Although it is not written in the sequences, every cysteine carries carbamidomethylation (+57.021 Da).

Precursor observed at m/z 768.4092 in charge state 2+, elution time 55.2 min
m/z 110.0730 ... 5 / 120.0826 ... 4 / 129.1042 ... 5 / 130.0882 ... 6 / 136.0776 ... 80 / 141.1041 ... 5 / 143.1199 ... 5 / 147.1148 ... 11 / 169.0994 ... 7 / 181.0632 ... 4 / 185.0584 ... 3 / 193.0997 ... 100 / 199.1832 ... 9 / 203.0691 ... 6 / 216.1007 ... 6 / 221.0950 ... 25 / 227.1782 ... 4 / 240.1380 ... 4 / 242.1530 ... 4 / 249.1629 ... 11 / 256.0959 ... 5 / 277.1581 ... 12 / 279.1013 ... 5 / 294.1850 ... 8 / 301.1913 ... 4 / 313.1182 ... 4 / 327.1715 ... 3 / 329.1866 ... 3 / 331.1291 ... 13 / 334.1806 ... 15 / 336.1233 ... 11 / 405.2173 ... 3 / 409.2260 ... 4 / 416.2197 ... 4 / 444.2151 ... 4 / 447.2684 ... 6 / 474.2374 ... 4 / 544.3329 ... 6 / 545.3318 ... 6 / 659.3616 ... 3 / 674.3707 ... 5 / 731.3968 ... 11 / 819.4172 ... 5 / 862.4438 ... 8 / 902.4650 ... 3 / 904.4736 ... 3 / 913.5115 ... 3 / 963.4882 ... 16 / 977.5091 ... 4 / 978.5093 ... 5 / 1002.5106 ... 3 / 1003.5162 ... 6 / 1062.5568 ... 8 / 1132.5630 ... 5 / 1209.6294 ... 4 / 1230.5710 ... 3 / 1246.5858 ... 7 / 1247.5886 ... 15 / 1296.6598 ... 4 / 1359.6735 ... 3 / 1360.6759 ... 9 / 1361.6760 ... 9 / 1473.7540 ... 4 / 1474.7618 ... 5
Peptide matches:
1. APASFVTMGPASIMR (confidence 0.90)
PTMs: none | Mass error: +26.2 ppm | Matched intensity: 16% | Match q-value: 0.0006 | From protein: Glucosamine-6-phosphate deaminase (CKN69_12065, A0A7Z8CWV5) | Protein's organism: Carnobacterium divergens
Peak labels: y9 (963.49), y7 (731.40), b14 (1361.68), y10 (1062.56), y8 (862.44), b2 (169.10), y6 (674.37), a2 (141.10), immonium F (120.08), b3 (240.14), y11 (1209.63), b5 (474.24), y12 (1296.66), b4 (327.17)

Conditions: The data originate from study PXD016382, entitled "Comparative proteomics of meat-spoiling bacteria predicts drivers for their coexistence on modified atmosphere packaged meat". Sample conditions: material: bacterial cells; medium: meat simulation medium; time: exponential growth phase. The peptides result from digestion with trypsin. The spectra come from Q Exactive HF-X, and fragmentation was by HCD.